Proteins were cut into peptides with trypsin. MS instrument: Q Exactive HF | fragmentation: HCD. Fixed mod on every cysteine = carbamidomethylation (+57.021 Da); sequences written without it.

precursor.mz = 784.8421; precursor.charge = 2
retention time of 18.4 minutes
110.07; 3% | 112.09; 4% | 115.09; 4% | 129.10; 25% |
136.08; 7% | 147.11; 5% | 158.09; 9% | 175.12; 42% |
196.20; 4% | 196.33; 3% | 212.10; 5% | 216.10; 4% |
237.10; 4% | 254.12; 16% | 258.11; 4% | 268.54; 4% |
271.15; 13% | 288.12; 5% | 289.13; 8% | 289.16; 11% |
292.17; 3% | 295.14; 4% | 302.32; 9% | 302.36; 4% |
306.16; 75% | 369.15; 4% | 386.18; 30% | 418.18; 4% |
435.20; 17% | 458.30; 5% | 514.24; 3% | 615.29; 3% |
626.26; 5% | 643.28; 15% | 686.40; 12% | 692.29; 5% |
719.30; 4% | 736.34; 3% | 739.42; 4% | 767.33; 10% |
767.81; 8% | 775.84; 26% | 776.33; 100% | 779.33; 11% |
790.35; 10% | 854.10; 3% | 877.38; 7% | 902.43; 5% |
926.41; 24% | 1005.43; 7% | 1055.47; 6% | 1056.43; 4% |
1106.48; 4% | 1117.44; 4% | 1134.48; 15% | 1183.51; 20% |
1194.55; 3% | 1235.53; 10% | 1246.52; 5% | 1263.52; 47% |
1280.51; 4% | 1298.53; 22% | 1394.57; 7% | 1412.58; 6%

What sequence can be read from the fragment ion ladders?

Given a precursor m/z of 784.8421 and a charge of 2+, the neutral mass equals 1567.670 Da.

y series (read from the C-terminus; start 19.018, water plus a proton):
y1 175.12: +156.10 = R
y2 306.16: +131.04 = M
y3 435.20: +129.04 = E
y5 692.29: +257.09 = a gap that fits C(+57.02) + P, or E + Q (order open)
y6 779.33: +87.04 = S
y7 926.41: +147.08 = F
y9 1183.51: +257.10 = a gap that fits A + W, or C(+57.02) + P, or E + Q (order open)
y10 1298.53: +115.02 = D
Remainder from the last y ion to MH+: 270.15 = a gap that fits N + R (order open)

b series, N-terminal end first, starting from the mass of a proton (1.007):
b2 271.15: +270.14 = a gap that fits N + R (order open)
b3 386.18: +115.03 = D
b4 514.24: +128.06 = Q
b5 643.28: +129.04 = E
b6 790.35: +147.07 = F
b7 877.38: +87.03 = S
b8 1005.43: +128.05 = Q
b9 1134.48: +129.05 = E
b10 1263.52: +129.04 = E
b11 1394.57: +131.05 = M
From the last b ion to the whole peptide (MH+, less water): 156.10 = R

From these steps alone: [270.14]DQEFSQEEMR.

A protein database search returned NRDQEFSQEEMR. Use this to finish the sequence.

270.14: NR, 270.144 by calculation
The whole peptide comes to 1567.669 Da, against 1567.670 measured.

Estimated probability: 99%
Peak identities:
112.09 R-NH3 immonium
158.09 y1-NH3
175.12 y1
216.10 SQ internal
254.12 b2-NH3
258.11 QE internal
271.15 b2
289.13 y2-NH3
306.16 y2
369.15 b3-NH3
386.18 b3
418.18 y3-NH3
435.20 y3
514.24 b4
615.29 a5
626.26 b5-NH3
643.28 b5
692.29 y5
719.30 y11-NH3(2+)
775.84 prec-H2O(2+)
776.33 prec-NH3(2+)
779.33 y6
790.35 b6
877.38 b7
926.41 y7
1005.43 b8
1106.48 a9
1117.44 b9-NH3
1134.48 b9
1183.51 y9
1235.53 a10
1246.52 b10-NH3
1263.52 b10
1280.51 y10-H2O
1298.53 y10
1394.57 b11